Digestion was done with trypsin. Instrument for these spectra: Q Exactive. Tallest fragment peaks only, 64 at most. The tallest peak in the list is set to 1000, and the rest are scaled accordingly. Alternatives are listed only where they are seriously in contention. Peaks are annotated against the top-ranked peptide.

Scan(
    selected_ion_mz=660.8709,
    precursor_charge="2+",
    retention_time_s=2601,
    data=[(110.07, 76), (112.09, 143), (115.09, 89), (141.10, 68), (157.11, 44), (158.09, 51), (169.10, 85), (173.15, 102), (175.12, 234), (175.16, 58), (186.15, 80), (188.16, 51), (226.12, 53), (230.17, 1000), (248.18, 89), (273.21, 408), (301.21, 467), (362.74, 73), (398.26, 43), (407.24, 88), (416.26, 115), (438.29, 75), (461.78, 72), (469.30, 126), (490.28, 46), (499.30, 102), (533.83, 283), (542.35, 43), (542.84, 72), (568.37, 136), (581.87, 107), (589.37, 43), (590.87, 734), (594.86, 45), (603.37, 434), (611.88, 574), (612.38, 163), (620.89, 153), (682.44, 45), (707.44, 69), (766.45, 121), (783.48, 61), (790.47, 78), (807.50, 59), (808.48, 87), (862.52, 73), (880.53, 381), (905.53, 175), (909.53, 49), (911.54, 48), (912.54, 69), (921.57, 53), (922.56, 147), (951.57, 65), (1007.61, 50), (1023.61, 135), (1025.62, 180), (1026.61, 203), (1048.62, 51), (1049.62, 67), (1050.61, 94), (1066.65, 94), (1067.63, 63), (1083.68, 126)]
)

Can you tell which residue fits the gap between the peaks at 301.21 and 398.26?
That is a gap of 97.05, so it matches proline (P) (residue mass 97.05).

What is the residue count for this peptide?
9 residues long.

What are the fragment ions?
230.17 cleaved tag, 611.88 parent-H3PO4++, 301.21 b1, 273.21 a1, 175.12 y1, 922.56 y8-H3PO4, 112.09 imm. R-NH3, 568.37 b4, 469.30 b3, 416.26 y3, 499.30 y4-H3PO4, 362.74 b5++, 461.78 y8-H3PO4++, 707.44 b5-NH3, 807.50 b6-H3PO4, 158.09 y1-NH3, 157.11 y1-H2O, 398.26 b2

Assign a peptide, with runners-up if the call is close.
(tmt)-APAVRT(ph)LQR
Confidence: 0.99
Competing matches: none

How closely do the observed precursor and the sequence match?
m/z (calc) = 660.8712; error = -0.4 ppm.

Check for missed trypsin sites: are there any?
1 altogether: after R5.